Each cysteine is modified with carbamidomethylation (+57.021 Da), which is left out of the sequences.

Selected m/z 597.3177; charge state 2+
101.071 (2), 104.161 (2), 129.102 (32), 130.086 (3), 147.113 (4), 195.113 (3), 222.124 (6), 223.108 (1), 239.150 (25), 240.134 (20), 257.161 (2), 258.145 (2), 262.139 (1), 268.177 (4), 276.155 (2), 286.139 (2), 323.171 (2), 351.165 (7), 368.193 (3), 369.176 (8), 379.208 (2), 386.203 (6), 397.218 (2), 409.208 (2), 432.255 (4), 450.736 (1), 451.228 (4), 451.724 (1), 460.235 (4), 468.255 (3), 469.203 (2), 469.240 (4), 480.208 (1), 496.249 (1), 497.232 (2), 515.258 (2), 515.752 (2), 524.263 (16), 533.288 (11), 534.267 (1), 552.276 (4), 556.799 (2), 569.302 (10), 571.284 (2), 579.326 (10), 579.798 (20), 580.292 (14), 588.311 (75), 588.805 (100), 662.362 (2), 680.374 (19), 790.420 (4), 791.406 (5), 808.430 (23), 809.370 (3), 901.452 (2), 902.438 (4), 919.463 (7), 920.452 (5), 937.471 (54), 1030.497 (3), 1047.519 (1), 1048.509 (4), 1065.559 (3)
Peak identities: 147.113 y1 +K; 276.155 y2 +E; 432.255 y3 +R; 579.326 y4 +F; 680.374 y5 +T; 808.430 y6 +Q; 937.471 y7 +E; 469.240 y7 2+; 1065.559 y8 +K; 533.288 y8 2+; 257.161 b2 +QK; 386.203 b3 +E; 1047.519 b8; 524.263 b8 2+; 129.102 y1-H2O; 130.086 y1-NH3; 258.145 y2-H2O; 662.362 y5-H2O; 790.420 y6-H2O; 791.406 y6-NH3; 919.463 y7-H2O; 920.452 y7-NH3; 460.235 y7-H2O 2+; 239.150 b2-H2O; 240.134 b2-NH3; 368.193 b3-H2O; 369.176 b3-NH3; 496.249 b4-H2O; 497.232 b4-NH3; 901.452 b7-NH3; 450.736 b7-H2O 2+; 451.228 b7-NH3 2+; 1030.497 b8-NH3; 515.258 b8-H2O 2+; 515.752 b8-NH3 2+; 101.071 a1; 588.311 precursor-H2O 2+; 588.805 precursor-NH3 2+; 534.267 internal-TFRE
Rank 1: QKEQTFREK
Confidence: 99%
Elemental formula: C51H84N16O17 | Theoretical neutral mass: 1192.6200 Da | Share of listed intensity explained: 82% | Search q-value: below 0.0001 | Source protein: 2-hydroxyacyl-CoA lyase 2 (ILVBL, A1L0T0)

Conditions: Biological source: Homo sapiens. Recorded for this sample: material: right atrium biopsy; clinical group: mitral valve regurgitation; fraction: 6. Digestion of the proteins employed trypsin. These are HCD spectra acquired on Q Exactive.